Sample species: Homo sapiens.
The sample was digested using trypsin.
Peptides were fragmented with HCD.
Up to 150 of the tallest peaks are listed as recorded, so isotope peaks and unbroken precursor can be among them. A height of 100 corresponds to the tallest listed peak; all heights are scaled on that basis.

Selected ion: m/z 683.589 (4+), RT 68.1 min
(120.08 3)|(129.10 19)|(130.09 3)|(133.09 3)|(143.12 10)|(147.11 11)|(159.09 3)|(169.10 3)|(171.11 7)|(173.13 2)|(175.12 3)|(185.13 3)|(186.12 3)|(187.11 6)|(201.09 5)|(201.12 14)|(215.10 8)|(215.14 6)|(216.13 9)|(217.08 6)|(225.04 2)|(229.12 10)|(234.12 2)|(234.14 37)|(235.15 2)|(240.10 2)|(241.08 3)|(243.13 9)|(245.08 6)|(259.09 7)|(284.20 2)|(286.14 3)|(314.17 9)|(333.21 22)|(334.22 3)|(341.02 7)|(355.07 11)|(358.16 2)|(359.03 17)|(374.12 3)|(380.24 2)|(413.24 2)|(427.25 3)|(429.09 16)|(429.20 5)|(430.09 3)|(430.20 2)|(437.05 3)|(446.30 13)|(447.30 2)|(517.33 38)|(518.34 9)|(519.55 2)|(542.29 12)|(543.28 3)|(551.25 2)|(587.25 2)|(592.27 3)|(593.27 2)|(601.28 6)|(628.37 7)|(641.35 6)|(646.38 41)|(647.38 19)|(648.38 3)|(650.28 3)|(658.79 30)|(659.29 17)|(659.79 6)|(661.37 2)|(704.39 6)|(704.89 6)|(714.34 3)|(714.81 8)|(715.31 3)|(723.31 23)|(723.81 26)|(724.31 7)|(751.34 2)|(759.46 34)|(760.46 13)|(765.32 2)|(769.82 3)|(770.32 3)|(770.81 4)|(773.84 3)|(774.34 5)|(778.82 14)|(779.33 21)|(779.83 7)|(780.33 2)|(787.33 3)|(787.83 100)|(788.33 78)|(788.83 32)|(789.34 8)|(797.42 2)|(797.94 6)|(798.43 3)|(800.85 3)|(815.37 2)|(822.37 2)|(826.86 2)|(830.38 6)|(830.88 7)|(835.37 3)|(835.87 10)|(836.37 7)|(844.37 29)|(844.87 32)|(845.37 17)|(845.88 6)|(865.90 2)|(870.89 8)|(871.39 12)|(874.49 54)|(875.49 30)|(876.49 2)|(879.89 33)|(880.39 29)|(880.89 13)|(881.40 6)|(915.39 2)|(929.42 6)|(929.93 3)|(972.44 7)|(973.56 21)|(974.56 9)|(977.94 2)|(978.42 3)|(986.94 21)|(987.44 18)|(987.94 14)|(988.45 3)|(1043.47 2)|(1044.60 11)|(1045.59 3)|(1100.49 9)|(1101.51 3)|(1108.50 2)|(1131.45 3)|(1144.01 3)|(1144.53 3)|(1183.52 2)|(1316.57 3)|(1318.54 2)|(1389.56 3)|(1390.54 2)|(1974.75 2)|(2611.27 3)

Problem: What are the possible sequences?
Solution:
- GKAEGRDEEQTDEELAVDLEALVSK (high, 99%)

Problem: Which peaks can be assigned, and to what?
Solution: 147.11 y1 | 234.14 y2 | 333.21 y3 | 446.30 y4 | 517.33 y5 | 646.38 y6 | 759.46 y7 | 380.24 y7^2 | 874.49 y8 | 973.56 y9 | 1044.60 y10 | 186.12 b2 | 972.44 b9 | 1100.49 b10 | 601.28 b11^2 | 1316.57 b12 | 658.79 b12^2 | 723.31 b13^2 | 787.83 b14^2 | 844.37 b15^2 | 879.89 b16^2 | 929.42 b17^2 | 986.94 b18^2 | 129.10 y1-18 | 130.09 y1-17 | 216.13 y2-18 | 215.14 y4-17^2 | 628.37 y6-18 | 169.10 b2-17 | 120.08 b3-18^2 | 592.27 b11-18^2 | 650.28 b12-17^2 | 778.82 b14-18^2 | 835.37 b15-18^2 | 870.89 b16-18^2 | 977.94 b18-18^2 | 978.42 b18-17^2 | 143.12 internal AV-28 | 171.11 internal AV | 185.13 internal LA | 187.11 internal VS | 201.09 internal AE | 201.12 internal DL-28 | 215.10 internal VD | 217.08 internal TD | 229.12 internal DL | 241.08 internal EE-18 | 243.13 internal EL | 245.08 internal DE | 259.09 internal EE | 284.20 internal LAV | 286.14 internal AVD | 314.17 internal ELA | 358.16 internal DLE | 374.12 internal DEE | 413.24 internal ELAV | 427.25 internal LEAL | 235.15 y2+i | 334.22 y3+i | 447.30 y4+i | 518.34 y5+i | 647.38 y6+i | 648.38 y6+2i | 659.29 b12^2+i | 659.79 b12^2+2i | 723.81 b13^2+i | 724.31 b13^2+2i | 760.46 y7+i | 779.33 b14-18^2+i | 779.83 b14-18^2+2i | 780.33 b14-18^2+3i | 788.33 b14^2+i | 788.83 b14^2+2i | 789.34 b14^2+3i | 844.87 b15^2+i | 845.37 b15^2+2i | 845.88 b15^2+3i | 871.39 b16-18^2+i | 875.49 y8+i | 876.49 y8+2i | 880.39 b16^2+i | 880.89 b16^2+2i | 881.40 b16^2+3i | 929.93 b17^2+i | 974.56 y9+i | 987.44 b18^2+i | 987.94 b18^2+2i | 988.45 b18^2+3i

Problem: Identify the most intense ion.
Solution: Identity of m/z 787.83: b14^2 - the first 14 residues (GKAEGRDEEQTDEE), charge 2+.